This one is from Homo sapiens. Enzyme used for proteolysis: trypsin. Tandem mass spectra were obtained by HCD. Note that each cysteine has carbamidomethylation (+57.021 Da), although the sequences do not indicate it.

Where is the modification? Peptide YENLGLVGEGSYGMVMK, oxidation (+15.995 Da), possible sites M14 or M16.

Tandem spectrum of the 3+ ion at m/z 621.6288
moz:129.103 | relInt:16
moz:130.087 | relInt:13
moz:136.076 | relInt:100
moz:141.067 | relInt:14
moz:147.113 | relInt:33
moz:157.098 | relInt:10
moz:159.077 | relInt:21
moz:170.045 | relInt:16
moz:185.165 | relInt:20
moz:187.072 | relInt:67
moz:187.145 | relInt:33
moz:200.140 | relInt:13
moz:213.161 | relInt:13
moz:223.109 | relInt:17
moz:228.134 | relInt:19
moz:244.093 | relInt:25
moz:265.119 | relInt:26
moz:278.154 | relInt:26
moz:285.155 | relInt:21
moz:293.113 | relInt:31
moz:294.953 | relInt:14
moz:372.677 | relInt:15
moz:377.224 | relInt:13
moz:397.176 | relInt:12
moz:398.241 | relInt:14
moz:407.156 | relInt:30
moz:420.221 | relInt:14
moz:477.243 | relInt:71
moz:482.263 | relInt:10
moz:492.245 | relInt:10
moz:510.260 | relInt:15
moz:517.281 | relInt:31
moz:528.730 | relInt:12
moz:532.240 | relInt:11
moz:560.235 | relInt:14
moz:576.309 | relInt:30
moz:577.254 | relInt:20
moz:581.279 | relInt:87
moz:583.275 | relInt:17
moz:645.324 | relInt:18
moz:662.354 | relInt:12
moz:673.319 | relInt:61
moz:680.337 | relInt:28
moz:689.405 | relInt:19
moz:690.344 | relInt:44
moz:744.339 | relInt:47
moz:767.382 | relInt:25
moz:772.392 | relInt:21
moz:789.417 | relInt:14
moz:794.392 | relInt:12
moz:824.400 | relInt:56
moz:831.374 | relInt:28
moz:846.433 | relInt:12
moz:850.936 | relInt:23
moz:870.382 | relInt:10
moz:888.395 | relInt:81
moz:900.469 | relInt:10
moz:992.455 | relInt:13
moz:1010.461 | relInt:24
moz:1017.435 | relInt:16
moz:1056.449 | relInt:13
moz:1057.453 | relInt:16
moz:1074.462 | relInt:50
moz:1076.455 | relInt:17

Modification site M14, peptide YENLGLVGEGSYGM[Oxidation]VMK. Judged by y2 at 278.154 and y3 at 377.224, the fit is to M14 and not to M16.

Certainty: 99%
Assigned peaks: {"y1": 147.11, "y2": 278.15, "y3": 377.22, "y5": 581.28, "y6": 744.34, "y6^2": 372.68, "y7": 831.37, "y8": 888.40, "y9": 1017.44, "y10": 1074.46, "b2": 293.11, "b3": 407.16, "b5": 577.25, "b6": 690.34, "b7": 789.42, "b8": 846.43, "y1-18": 129.10, "y1-17": 130.09, "y5-64": 517.28, "y8-64": 824.40, "y8-18": 870.38, "y10-64": 1010.46, "y10-18": 1056.45, "y10-18^2": 528.73, "b5-17": 560.24, "b6-17": 673.32, "b7-17": 772.39, "a2": 265.12, "a6": 662.35, "internal-VG": 157.10, "internal-GE-28": 159.08, "internal-LV-28": 185.17, "internal-GE": 187.07, "internal-NL-28": 200.14, "internal-LV": 213.16, "internal-NL": 228.13, "internal-EN": 244.09, "internal-NLG": 285.16, "internal-NLGL": 398.24, "imm. Y": 136.08, "y10-18 iso1": 1057.45}